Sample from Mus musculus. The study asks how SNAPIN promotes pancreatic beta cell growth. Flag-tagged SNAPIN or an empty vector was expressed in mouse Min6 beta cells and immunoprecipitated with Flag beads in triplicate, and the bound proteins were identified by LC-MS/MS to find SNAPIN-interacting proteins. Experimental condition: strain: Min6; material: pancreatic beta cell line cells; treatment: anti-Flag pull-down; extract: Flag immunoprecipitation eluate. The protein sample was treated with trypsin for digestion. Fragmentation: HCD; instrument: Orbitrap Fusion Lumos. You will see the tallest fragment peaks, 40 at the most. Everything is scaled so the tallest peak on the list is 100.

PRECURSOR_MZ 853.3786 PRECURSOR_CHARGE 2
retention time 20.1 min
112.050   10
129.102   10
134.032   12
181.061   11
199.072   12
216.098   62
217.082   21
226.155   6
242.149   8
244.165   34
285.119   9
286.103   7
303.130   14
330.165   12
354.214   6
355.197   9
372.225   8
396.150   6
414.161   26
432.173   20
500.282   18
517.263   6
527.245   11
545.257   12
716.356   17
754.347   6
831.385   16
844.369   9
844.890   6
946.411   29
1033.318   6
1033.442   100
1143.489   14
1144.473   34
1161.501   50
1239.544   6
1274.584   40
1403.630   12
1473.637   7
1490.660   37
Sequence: SQSELQSDDSEGAQPK
Posterior probability: 0.99
Modified residues: none
Chemical formula: C67H108N20O32
Share of listed intensity explained: 92%
Bond coverage: 11 of 15
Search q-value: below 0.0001
Species: Mus musculus
Residues the ladder does not order: S1-Q2, S10-E11, G12-A13, P15-K16
Fragment ions:
mz,ion
129.102,y1-H2O
199.072,b2-NH3
216.098,b2
217.082,int(SE)
226.155,y2-H2O
242.149,int(LQ)
244.165,y2
285.119,b3-H2O
286.103,b3-NH3
303.130,b3
330.165,int(SEL)
354.214,y3-H2O
355.197,y3-NH3
372.225,y3
414.161,b4-H2O
432.173,b4
500.282,y5
517.263,a5
527.245,b5-H2O
545.257,b5
716.356,y7
831.385,y8
844.369,p-H2O++
946.411,y9
1033.442,y10
1143.489,y11-H2O
1144.473,y11-NH3
1161.501,y11
1274.584,y12
1403.630,y13
1473.637,y14-NH3
1490.660,y14